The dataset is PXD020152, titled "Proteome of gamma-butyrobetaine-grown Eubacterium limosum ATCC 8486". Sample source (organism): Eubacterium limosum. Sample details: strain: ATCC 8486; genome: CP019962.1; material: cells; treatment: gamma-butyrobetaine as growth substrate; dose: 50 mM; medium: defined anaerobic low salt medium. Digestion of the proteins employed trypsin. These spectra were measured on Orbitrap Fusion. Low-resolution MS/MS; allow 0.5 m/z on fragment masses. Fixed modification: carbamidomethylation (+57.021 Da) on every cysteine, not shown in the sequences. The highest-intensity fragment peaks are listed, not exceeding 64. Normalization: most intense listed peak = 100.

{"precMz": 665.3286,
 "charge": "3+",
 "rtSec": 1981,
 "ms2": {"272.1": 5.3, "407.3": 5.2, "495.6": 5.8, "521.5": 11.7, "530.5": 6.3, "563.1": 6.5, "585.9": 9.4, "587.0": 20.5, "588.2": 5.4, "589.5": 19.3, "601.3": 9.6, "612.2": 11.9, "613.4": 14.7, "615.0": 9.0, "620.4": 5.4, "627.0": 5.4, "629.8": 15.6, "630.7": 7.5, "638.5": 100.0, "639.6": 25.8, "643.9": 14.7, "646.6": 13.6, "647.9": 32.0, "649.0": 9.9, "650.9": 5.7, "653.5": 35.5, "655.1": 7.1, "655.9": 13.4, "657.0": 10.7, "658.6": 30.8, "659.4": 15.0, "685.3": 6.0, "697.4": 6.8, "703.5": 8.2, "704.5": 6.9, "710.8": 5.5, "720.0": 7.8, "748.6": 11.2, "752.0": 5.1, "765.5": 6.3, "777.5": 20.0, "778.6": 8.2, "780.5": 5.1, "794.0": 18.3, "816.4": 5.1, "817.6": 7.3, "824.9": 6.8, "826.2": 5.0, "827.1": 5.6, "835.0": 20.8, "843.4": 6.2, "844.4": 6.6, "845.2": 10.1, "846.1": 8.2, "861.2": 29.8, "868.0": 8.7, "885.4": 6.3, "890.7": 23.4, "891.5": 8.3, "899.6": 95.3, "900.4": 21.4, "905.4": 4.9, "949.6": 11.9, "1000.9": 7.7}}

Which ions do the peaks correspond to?
y15^2+ at 899.6, y14^2+ at 835.0, y13^2+ at 777.5, y11^2+ at 646.6, y5 at 601.3, b15^2+ at 868.0, b6 at 703.5, b12^2+ at 697.4, b8-H2O at 885.4, y7 at 843.4, b6-H2O at 685.3, b5 at 588.2, y3 at 407.3, b7 at 816.4

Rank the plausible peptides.
PVEDFDLSTFNQGHFLK (very high)

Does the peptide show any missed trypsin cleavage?
No.

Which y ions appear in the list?
y3, y5, y7, y11, y13, y14 and y15.

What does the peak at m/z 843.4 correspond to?
That's y7 at m/z 843.4, in other words the last 7 residues (NQGHFLK), charge 1+.